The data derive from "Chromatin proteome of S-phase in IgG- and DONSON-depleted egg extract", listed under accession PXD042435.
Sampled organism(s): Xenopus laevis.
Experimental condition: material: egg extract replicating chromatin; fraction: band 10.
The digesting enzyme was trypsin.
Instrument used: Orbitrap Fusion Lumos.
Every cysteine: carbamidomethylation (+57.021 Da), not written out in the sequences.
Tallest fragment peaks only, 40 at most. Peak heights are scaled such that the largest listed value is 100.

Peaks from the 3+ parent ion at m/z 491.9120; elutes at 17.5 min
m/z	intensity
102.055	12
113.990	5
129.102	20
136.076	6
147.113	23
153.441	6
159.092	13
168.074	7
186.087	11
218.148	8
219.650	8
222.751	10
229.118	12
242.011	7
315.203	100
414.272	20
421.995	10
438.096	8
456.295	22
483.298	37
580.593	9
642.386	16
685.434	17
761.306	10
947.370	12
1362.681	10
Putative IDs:
* WKDSDEADLVPAK	99%
Elemental formula: C65H100N16O23
Calculated monoisotopic mass: 1472.7147 Da
Cleavages seen: 7 of 12
Stretches of unproven order: W1-E6
Peak annotations:
102.06 → imm E
129.10 → y1-H2O
147.11 → y1
159.09 → imm W
218.15 → y2
229.12 → int(DL)
315.20 → y3
414.27 → y4
642.39 → y6
761.31 → b6
947.37 → b8